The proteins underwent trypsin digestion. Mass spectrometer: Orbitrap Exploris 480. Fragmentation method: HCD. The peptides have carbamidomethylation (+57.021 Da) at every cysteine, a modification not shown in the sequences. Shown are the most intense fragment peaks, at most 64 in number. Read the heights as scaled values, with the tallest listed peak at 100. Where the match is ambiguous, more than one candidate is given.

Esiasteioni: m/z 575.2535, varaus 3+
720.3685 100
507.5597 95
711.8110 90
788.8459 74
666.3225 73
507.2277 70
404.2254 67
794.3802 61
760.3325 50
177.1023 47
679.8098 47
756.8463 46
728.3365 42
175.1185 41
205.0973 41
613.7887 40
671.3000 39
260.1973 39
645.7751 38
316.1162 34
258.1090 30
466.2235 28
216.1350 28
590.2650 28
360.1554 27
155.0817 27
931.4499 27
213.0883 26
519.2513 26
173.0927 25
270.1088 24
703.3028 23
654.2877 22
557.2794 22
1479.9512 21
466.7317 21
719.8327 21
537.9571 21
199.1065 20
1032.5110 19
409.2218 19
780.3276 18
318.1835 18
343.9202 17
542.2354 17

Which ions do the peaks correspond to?
175.1185 y1 +R, 404.2254 y3 +TQ, 519.2513 y4 +D, 666.3225 y5 +F, 794.3802 y6 +Q, 466.2235 y7(2+) +H, 590.2650 y9(2+) +M[Oxidation]T, 654.2877 y10(2+) +Q, 711.8110 y11(2+) +D, 760.3325 y12(2+) +P, 507.2277 y12(3+), 788.8459 y13(2+) +G, 205.0973 b2 +FG, 645.7751 y10-NH3(2+), 679.8098 y11-CH4SO(2+), 703.3028 y11-NH3(2+), 728.3365 y12-CH4SO(2+), 756.8463 y13-CH4SO(2+), 780.3276 y13-NH3(2+), 177.1023 a2, 155.0817 int. GP, 213.0883 int. PD, 270.1088 int. GPD, 507.5597 y12(3+) isotope

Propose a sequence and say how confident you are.
#1 FGPDQM[Oxidation]THQFDTQR (almost certain)